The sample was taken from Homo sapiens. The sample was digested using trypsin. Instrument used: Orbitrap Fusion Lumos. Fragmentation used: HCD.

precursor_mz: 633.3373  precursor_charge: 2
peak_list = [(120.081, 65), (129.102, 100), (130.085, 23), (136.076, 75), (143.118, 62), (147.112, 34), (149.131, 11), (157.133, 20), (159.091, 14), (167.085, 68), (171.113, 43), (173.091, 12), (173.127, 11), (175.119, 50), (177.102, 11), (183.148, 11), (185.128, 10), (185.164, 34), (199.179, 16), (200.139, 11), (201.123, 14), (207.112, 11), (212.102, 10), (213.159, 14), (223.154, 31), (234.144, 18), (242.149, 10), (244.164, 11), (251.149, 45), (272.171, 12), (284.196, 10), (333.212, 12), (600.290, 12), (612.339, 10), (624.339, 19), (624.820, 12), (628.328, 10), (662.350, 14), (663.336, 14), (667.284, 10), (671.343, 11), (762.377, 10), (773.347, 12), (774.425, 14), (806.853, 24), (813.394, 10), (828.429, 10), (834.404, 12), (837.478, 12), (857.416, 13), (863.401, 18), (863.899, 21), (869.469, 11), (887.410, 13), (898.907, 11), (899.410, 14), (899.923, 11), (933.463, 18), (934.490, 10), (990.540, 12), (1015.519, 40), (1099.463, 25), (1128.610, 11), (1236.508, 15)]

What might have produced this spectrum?
HLFC(cam)LYVVSK
Estimated confidence: very high, 99%

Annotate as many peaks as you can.
y1+ 147.112; y2+ 234.144; y3+ 333.212; y8+ 1015.519; y9+ 1128.610; b2+ 251.149; b5+ 671.343; b6+ 834.404; b7+ 933.463; y1-H2O+ 129.102; y1-NH3+ 130.085; a2+ 223.154; precursor-H2O++ 624.339; precursor-NH3++ 624.820; immonium F 120.081; immonium Y 136.076

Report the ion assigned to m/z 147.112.
What appears at m/z 147.112 is y1+, namely the last residue (K), charge 1+.